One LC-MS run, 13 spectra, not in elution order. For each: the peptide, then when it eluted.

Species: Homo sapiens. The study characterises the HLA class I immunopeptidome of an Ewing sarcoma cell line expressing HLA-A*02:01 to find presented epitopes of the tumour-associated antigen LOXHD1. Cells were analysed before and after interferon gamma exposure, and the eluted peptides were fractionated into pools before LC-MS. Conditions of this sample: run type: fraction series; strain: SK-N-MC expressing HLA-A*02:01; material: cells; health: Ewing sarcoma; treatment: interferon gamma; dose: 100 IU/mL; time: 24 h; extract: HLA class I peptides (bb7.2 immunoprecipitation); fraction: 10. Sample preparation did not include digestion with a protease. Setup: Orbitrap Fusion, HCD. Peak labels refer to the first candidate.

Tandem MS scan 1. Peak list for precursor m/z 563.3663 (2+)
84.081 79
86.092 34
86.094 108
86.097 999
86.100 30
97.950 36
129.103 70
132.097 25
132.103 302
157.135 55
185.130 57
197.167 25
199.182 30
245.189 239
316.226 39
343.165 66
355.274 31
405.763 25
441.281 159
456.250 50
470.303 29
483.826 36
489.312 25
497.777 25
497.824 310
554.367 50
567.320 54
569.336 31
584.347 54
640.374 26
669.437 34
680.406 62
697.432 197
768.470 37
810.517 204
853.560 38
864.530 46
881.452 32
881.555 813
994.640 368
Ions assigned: y(1) +I 132.103 | y(2) +L 245.189 | y(3) +A 316.226 | b(3) +KLL 355.274 | b(4) +D 470.303 | b(5) +N 584.347 | b(6) +L 697.432 | b(7) +L 810.517 | b(7)^2 405.763 | b(8) +A 881.555 | b(8)^2 441.281 | b(9) +L 994.640 | b(9)^2 497.824 | b(5)-NH3 567.320 | b(6)-NH3 680.406 | b(8)-NH3 864.530 | b(9)-NH3^2 489.312 | a(6) 669.437 | a(8) 853.560 | p-H2O^2 554.367 | int LA-CO 157.135 | int LA 185.130 | int LDN 343.165 | int LLDN 456.250 | Imm-K-NH3 84.081 | Imm-L/I 86.097
Peptide call: KLLDNLLALI
Confidence: very high
Runners-up: none found
Recorded at 110.7 min

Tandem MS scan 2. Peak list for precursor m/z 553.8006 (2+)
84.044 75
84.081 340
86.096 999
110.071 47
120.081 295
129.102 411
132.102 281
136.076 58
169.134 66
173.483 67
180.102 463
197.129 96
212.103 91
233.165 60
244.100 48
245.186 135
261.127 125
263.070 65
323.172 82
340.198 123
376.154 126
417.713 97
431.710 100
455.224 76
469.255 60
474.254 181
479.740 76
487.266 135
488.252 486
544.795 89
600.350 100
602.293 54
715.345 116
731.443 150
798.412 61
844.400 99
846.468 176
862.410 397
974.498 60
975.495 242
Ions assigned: y(1) +L 132.102 | y(2) +L 245.186 | y(6) 731.443 | y(7) +D 846.468 | b(2) +LM[Oxidation] 261.127 | b(3) +D 376.154 | b(6) +PNK 715.345 | b(7) +F 862.410 | b(7)^2 431.710 | b(8) +L 975.495 | b(8)^2 488.252 | b(2)-CH4SO 197.129 | b(7)-CH4SO 798.412 | b(7)-H2O 844.400 | b(8)-NH3^2 479.740 | p-H2O^2 544.795 | int PN 212.103 | int M[Oxidation]D 263.070 | int PNK 340.198 | int DPNK 455.224 | int PNKF 487.266 | int PNKFL 600.350 | Imm-K-NH3 84.081 | Imm-L/I 86.096 | Imm-F 120.081
Peptide call: LM[Oxidation]DPNKFLL
Confidence: very high
Runners-up: none found
Recorded at 70.3 min

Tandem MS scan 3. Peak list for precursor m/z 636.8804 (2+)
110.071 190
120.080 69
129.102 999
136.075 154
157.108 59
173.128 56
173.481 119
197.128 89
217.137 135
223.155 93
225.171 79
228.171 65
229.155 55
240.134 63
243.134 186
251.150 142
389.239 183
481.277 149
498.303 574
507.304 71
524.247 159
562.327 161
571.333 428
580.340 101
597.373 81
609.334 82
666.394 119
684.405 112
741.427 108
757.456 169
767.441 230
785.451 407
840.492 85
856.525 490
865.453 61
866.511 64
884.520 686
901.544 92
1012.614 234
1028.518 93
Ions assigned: y(3) +KEL 389.239 | b(4) 498.303 | b(5) +V 597.373 | b(6) +S 684.405 | b(7) +T 785.451 | b(8) +V 884.520 | b(9) +K 1012.614 | b(10)^2 +E 571.333 | y(2)-H2O 243.134 | b(4)-NH3 481.277 | b(5)-NH3 580.340 | b(6)-H2O 666.394 | b(7)-H2O 767.441 | b(8)-H2O 866.511 | b(10)-H2O^2 562.327 | a(7) 757.456 | a(8) 856.525 | int VK 228.171
Peptide call: RIIDVSTVKEL
Confidence: very high
Runners-up: none found
Recorded at 60.0 min

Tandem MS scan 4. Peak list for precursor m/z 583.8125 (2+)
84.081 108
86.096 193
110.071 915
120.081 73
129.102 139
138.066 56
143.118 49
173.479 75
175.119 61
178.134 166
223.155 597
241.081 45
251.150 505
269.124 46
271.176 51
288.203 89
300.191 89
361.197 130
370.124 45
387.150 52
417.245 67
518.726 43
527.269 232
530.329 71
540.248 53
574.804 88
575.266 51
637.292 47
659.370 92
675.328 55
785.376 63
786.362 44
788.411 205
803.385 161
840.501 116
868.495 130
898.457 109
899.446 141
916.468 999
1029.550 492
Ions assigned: y(2) +RL 288.203 | y(3) +E 417.245 | y(4) +L 530.329 | y(5) +E 659.370 | y(6) +E 788.411 | y(7) +Q 916.468 | y(8) +L 1029.550 | b(2) +HL 251.150 | b(5) +QEE 637.292 | y(2)-NH3 271.176 | y(7)-H2O 898.457 | y(7)-NH3 899.446 | b(3)-H2O 361.197 | a(2) 223.155 | p-H2O^2 574.804 | int QEE 387.150 | Imm-L/I 86.096 | Imm-H 110.071
Peptide call: HLQEELERL
Confidence: very high
Runners-up: none found
Recorded at 51.0 min

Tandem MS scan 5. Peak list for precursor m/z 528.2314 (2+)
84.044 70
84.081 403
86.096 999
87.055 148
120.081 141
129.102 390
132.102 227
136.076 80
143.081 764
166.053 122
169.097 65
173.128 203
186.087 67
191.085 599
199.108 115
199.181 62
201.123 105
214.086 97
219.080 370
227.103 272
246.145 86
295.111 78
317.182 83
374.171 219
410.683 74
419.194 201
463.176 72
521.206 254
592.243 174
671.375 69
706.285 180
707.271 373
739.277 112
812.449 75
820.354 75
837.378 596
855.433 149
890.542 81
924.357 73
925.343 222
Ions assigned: y(1) +L 132.102 | y(2) +N 246.145 | y(3) +A 317.182 | y(7) 837.378 | b(2) +SM 219.080 | b(5) +PEF 592.243 | b(6) +M[Oxidation] 739.277 | b(8) +AN 924.357 | y(7)-NH3 820.354 | a(2) 191.085 | int AN 186.087 | int PE-CO 199.108 | int PE 227.103 | int FM[Oxidation] 295.111 | int PEF 374.171 | int PEFM[Oxidation] 521.206 | int PEFM[Oxidation]AN 706.285 | Imm-E-H2O 84.044 | Imm-L/I 86.096 | Imm-N 87.055 | Imm-F 120.081
Peptide call: SMPEFM[Oxidation]ANL
Confidence: very high
Runners-up: none found
Recorded at 77.7 min

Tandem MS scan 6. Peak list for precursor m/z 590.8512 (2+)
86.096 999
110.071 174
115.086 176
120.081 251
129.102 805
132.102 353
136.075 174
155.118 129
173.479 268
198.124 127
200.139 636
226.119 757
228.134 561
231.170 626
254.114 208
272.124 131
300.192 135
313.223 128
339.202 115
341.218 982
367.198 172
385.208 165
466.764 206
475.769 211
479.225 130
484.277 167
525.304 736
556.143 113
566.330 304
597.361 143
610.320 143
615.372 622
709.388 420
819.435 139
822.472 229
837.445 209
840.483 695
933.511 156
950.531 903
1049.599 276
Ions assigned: y(1) +L 132.102 | y(2) +V 231.170 | y(6) 615.372 | y(8) +PQ 840.483 | b(2) +NL 228.134 | b(3) +L 341.218 | b(5) +PQ 566.330 | b(8) +PSS 837.445 | b(9) +I 950.531 | b(10) +V 1049.599 | y(6)-H2O 597.361 | y(8)-H2O 822.472 | b(8)-H2O 819.435 | b(9)-NH3 933.511 | a(2) 200.139 | a(3) 313.223 | int PQ-CO 198.124 | int PQ 226.119 | int PSS-H2O 254.114 | int PSS 272.124 | int SIV 300.192 | int LPQ 339.202 | int PSSI 385.208 | int PSSIV 484.277 | int PQPSSI 610.320 | Imm-L/I 86.096
Peptide call: NLLPQPSSIVL
Confidence: very high
Runners-up: none found
Recorded at 98.2 min

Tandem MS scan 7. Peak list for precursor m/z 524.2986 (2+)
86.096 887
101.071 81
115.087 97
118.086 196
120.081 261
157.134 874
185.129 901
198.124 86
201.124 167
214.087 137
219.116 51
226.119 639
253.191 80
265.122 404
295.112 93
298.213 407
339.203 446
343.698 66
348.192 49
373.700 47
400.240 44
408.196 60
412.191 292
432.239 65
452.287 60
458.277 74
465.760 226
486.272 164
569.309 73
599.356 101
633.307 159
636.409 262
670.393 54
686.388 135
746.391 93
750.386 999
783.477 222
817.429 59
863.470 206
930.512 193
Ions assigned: y(1) +V 118.086 | y(2) +M[Oxidation] 265.122 | y(3) +F 412.191 | y(6) +PQL 750.386 | y(7) +L 863.470 | b(2) +AI 185.129 | b(3) +L 298.213 | b(6) +PQL 636.409 | b(7) +F 783.477 | b(8) +M[Oxidation] 930.512 | y(2)-CH4SO 201.124 | y(3)-CH4SO 348.192 | y(6)-CH4SO 686.388 | a(2) 157.134 | int PQ-CO 198.124 | int PQ 226.119 | int FM[Oxidation] 295.112 | int LPQ 339.203 | int LFM[Oxidation] 408.196 | int ILPQ 452.287 | int PQLF 486.272 | int PQLFM[Oxidation] 633.307 | Imm-L/I 86.096 | Imm-Q 101.071 | Imm-F 120.081
Peptide call: AILPQLFM[Oxidation]V
Confidence: very high
Runners-up: none found
Recorded at 109.6 min

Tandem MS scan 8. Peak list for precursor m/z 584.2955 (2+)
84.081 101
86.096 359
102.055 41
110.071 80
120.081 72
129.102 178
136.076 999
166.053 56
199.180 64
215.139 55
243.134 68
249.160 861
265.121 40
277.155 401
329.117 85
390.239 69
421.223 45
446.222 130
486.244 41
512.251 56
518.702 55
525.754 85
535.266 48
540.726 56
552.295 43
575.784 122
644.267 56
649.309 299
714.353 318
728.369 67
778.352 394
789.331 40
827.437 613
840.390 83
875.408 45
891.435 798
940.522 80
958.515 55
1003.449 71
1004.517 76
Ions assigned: y(2) +M[Oxidation]V 265.121 | y(3) +R 421.223 | y(4) +N 535.266 | y(5) +N 649.309 | y(6) +E 778.352 | y(7) +L 891.435 | y(7)^2 446.222 | y(8) +L 1004.517 | b(2) +YL 277.155 | b(3) +L 390.239 | b(8)^2 525.754 | y(6)-CH4SO 714.353 | y(7)-CH4SO 827.437 | y(8)-CH4SO 940.522 | a(2) 249.160 | p-CH4SO^2 552.295 | p-NH3^2 575.784 | int LE-CO 215.139 | int LE 243.134 | Imm-L/I 86.096 | Imm-E 102.055 | Imm-Y 136.076
Peptide call: YLLENNRM[Oxidation]V
Confidence: very high
Runners-up: none found
Recorded at 45.9 min

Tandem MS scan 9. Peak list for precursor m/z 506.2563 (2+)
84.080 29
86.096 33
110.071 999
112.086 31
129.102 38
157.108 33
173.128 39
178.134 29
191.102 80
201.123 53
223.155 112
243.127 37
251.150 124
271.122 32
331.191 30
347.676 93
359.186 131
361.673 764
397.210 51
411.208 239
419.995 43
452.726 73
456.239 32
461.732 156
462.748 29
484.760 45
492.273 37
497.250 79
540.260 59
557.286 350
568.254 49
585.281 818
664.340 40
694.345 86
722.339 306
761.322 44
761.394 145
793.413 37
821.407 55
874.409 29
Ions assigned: y(2) +TA 191.102 | b(3) +RMA 359.186 | b(4) +P 456.239 | b(5) +E 585.281 | b(6) +H 722.339 | b(6)^2 361.673 | b(7) +V 821.407 | b(7)^2 411.208 | b(8)^2 +T 461.732 | b(2)-NH3 271.122 | b(5)-NH3 568.254 | b(8)-H2O^2 452.726 | a(3) 331.191 | a(5) 557.286 | a(6) 694.345 | a(7) 793.413 | p-H2O^2 497.250 | int VT-CO 173.128 | int VT 201.123 | Imm-H 110.071 | Imm-R-NH3 112.086
Peptide call: RMAPEHVTA
Confidence: very high
Runners-up: none found
Recorded at 24.7 min

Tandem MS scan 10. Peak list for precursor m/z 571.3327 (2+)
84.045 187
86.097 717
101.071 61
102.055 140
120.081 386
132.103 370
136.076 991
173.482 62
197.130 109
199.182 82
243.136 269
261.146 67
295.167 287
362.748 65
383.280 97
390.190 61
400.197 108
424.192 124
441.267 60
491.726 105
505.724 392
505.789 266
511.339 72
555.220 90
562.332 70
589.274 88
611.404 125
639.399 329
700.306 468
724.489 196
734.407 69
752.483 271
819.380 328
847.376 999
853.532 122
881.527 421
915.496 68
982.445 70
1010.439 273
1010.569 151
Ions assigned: y(1) +L 132.103 | y(2) +E 261.146 | y(3) +E 390.190 | y(7) 915.496 | b(3) +LLR 383.280 | b(4) +Q 511.339 | b(5) +Q 639.399 | b(6) +I 752.483 | b(7) +E 881.527 | b(7)^2 441.267 | b(8) +E 1010.569 | b(8)^2 505.789 | y(2)-H2O 243.136 | a(2) 199.182 | a(5) 611.404 | a(6) 724.489 | a(7) 853.532 | p-H2O^2 562.332 | Imm-E-H2O 84.045 | Imm-L/I 86.097 | Imm-Q 101.071 | Imm-E 102.055
Peptide call: LLRQQIEEL
Confidence: very high
Runners-up: none found
Recorded at 59.0 min

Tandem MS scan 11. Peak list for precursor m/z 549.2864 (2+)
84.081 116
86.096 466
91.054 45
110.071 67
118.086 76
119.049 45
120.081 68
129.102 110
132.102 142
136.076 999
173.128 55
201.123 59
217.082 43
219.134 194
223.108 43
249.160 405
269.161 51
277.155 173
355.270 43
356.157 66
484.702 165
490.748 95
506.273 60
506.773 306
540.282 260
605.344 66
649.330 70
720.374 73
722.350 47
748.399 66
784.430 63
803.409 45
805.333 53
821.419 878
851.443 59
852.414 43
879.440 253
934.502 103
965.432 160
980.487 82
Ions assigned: y(1) +V 118.086 | y(2) +T 219.134 | y(5) +RVM 605.344 | y(6) +D 720.374 | y(7) +T 821.419 | y(8) +L 934.502 | b(2) +YL 277.155 | b(5) +TDR 649.330 | b(6) +V 748.399 | b(7) +M 879.440 | b(8) +T 980.487 | b(8)^2 490.748 | y(2)-H2O 201.123 | y(7)-H2O 803.409 | a(2) 249.160 | a(7) 851.443 | p-H2O^2 540.282 | int TD 217.082 | Imm-L/I 86.096 | Imm-Y 136.076
Peptide call: YLTDRVMTV
Confidence: very high
Runners-up: none found
Recorded at 60.7 min

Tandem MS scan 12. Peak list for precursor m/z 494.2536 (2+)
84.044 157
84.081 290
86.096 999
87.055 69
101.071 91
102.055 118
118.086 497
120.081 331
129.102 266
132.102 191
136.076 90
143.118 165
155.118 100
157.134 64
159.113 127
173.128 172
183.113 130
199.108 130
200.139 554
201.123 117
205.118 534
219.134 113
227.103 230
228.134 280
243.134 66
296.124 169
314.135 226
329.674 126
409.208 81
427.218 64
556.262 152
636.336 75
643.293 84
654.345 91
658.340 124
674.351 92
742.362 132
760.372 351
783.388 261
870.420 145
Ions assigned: y(1) +V 118.086 | y(2) +S 205.118 | y(7) 760.372 | b(2) +NL 228.134 | b(6) 654.345 | b(7) +E 783.388 | b(8) +S 870.420 | y(7)-H2O 742.362 | b(6)-H2O 636.336 | a(1) 87.055 | a(2) 200.139 | int SL-CO 173.128 | int SL-H2O 183.113 | int PE-CO 199.108 | int SL 201.123 | int PE 227.103 | int LE 243.134 | int PES-H2O 296.124 | int PES 314.135 | int LPES 427.218 | int PESLE 556.262 | int PESLES 643.293 | Imm-E-H2O 84.044 | Imm-L/I 86.096 | Imm-E 102.055
Peptide call: NLPESLESV
Confidence: very high
Runners-up: none found
Recorded at 73.0 min

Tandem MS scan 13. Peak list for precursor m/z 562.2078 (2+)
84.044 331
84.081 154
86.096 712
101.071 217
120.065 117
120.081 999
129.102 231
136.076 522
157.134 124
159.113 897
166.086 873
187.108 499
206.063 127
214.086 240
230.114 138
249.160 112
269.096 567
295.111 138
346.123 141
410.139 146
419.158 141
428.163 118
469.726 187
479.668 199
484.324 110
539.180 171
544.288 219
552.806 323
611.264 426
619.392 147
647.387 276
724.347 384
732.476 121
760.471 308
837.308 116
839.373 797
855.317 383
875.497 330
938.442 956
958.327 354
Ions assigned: y(1) +F 166.086 | y(2) +C 269.096 | b(2) +FM[Oxidation] 295.111 | b(3) +D 410.139 | b(4) +E 539.180 | b(7) +STQ 855.317 | b(8) +C 958.327 | b(7)-H2O 837.308 | Imm-E-H2O 84.044 | Imm-Q 101.071 | Imm-F 120.081
Peptide call: FM[Oxidation]DESTQCF
Confidence: very high
Runners-up: none found
Probably mixed in: RLITYLDQT/2 at m/z 561.81, with y(1) 120.065 | b(4) 484.324 | b(5) 647.387 | b(6) 760.471 | b(7) 875.497
Recorded at 62.0 min